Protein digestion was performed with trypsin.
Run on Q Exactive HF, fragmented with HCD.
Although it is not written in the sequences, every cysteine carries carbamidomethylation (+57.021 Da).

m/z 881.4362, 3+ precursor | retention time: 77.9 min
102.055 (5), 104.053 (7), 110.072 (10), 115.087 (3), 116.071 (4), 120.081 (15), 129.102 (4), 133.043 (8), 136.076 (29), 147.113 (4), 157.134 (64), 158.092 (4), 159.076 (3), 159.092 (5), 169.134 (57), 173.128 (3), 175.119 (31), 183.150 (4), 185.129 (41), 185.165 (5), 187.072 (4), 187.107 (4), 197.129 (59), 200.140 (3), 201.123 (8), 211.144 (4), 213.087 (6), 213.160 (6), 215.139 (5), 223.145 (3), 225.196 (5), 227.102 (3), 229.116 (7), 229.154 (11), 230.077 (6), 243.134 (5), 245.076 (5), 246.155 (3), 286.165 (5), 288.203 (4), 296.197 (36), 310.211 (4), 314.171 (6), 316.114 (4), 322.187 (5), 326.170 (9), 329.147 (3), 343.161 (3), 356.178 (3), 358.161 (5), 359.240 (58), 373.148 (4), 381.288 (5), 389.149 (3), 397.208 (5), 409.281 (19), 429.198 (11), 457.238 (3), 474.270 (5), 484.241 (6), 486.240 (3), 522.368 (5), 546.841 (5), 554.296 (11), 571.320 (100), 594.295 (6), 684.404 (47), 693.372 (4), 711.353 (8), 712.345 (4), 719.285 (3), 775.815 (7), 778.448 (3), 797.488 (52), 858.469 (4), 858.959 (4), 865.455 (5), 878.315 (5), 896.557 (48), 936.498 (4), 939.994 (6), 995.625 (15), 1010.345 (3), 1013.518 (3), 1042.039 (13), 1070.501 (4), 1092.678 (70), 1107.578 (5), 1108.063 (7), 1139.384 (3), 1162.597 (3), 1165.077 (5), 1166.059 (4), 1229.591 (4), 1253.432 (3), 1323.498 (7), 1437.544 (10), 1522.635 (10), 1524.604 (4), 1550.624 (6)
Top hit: ALEDMGFYCVDNLPVVLLPDLAR with a sodium ion in place of a proton (+21.982 Da) (unlocalised)
Probability correct: 0.90
Measured neutral mass: 2641.287 Da
Ion assignments: 102.055 is E immonium; 104.053 is M immonium; 120.081 is F immonium; 133.043 is C(cam) immonium; 136.076 is Y immonium; 157.134 is a2; 158.092 is y1-17; 169.134 is int(PV-28); 175.119 is y1; 183.150 is int(LP-28); 185.129 is b2; 185.165 is int(VL-28); 197.129 is int(PV); 201.123 is int(DL-28); 211.144 is int(LP); 213.087 is int(PD); 213.160 is int(VL); 215.139 is int(LE-28); 229.116 is int(DL); 243.134 is int(LE); 245.076 is int(ED); 246.155 is y2; 286.165 is y5^2; 296.197 is int(PVV); 310.211 is int(LPV); 314.171 is b3; 326.170 is int(LPD); 358.161 is int(LED); 359.240 is y3; 397.208 is int(PDLA); 409.281 is int(LPVV); 429.198 is b4; 457.238 is y4-17; 474.270 is y4; 522.368 is int(PVVLL); 546.841 is y10^2; 554.296 is y5-17; 571.320 is y5; 684.404 is y6; 778.448 is y14^2; 797.488 is y7; 858.469 is y15^2; 896.557 is y8; 939.994 is y16^2; 995.625 is y9; 1013.518 is y17^2; 1042.039 is y18^2; 1092.678 is y10; 1165.077 is y20^2; 1229.591 is y21^2; 1323.498 is b11; 1437.544 is b12; 1522.635 is a13; 1550.624 is b13